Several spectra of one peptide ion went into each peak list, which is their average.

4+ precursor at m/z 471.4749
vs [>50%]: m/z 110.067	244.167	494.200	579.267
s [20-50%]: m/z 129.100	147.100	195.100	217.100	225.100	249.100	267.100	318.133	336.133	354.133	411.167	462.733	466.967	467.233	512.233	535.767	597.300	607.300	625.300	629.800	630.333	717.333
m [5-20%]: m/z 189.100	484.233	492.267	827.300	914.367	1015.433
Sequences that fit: {"SEHGTLTSSESHSEAVPK": "90%"}
Modified residues: none
Theoretical neutral mass: 1881.8704 Da
Intensity explained: 55%
From protein: Disks large-associated protein 4 (Dlgap4, P97839)
Species: Rattus norvegicus
Fragment annotation:
129.10	y1-H2O
225.10	int(SH)
244.17	y2
336.13	b3-H2O
354.13	b3
411.17	b4
466.97	precursor-H2O⁴⁺
467.23	precursor-NH3⁴⁺
494.20	b5-H2O
535.77	y10²⁺
579.27	y11²⁺
597.30	a6
607.30	b6-H2O
625.30	b6
629.80	y12²⁺
630.33	y6

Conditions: The sample analysed here came from Rattus norvegicus. The peptide ions were fragmented by CID.